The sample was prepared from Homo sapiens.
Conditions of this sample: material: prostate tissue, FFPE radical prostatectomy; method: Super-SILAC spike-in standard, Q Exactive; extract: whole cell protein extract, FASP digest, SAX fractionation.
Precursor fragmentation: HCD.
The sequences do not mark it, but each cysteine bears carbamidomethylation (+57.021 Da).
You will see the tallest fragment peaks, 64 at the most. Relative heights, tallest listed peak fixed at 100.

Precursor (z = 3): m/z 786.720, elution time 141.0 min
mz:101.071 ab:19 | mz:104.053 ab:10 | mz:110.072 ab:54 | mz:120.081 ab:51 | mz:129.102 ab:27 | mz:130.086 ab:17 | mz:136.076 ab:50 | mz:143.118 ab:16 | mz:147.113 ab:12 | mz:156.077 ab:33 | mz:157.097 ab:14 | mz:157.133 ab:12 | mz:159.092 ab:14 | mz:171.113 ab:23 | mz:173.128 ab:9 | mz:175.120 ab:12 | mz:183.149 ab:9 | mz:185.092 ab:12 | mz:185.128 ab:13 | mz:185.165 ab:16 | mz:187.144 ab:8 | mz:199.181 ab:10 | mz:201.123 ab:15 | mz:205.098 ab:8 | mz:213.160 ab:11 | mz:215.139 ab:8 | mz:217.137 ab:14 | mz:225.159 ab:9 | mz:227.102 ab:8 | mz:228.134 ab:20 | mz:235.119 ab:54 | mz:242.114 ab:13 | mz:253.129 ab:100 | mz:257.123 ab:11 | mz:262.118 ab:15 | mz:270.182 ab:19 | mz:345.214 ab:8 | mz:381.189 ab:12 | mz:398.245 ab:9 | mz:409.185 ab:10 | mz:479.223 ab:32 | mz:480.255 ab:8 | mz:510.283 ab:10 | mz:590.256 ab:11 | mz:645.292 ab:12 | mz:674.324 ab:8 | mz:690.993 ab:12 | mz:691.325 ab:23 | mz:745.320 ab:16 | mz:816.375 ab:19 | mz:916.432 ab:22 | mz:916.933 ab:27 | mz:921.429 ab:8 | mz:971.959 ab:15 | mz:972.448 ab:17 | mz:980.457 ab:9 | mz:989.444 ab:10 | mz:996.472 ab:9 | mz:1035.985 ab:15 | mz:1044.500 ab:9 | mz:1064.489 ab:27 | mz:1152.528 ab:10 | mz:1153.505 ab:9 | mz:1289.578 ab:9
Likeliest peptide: LGVQQSLGWVHYMIHEPEPH isolated at M+1
Certainty: 90%
Formula: C108H157N29O29S; Share of listed intensity explained: 64%; Cleavages seen: 12 of 19; Source protein: Cyclin-dependent kinases regulatory subunit 2 (CKS2, P33552); Location: 46-65
Matched peaks: 101.071: Q immonium; 104.053: M immonium; 110.072: H immonium; 129.102: int GV-CO; 136.076: Y immonium; 143.118: a2; 156.077: y1; 157.097: int GV; 159.092: W immonium; 171.113: b2; 173.128: int SL-CO; 201.123: int SL; 227.102: int EP; 228.134: int VQ; 235.119: y2-H2O; 253.129: y2; 257.123: int QQ; 270.182: b3; 398.245: b4; 479.223: y4; 590.256: y5-H2O; 645.292: y10^2+; 745.320: y6; 816.375: y13^2+; 916.432: y15^2+; 916.933: y15^2+ M+1; 971.959: y16-NH3^2+; 980.457: y16^2+; 989.444: y8; 1035.985: y17-NH3^2+; 1044.500: y17^2+; 1152.528: y9; 1289.578: y10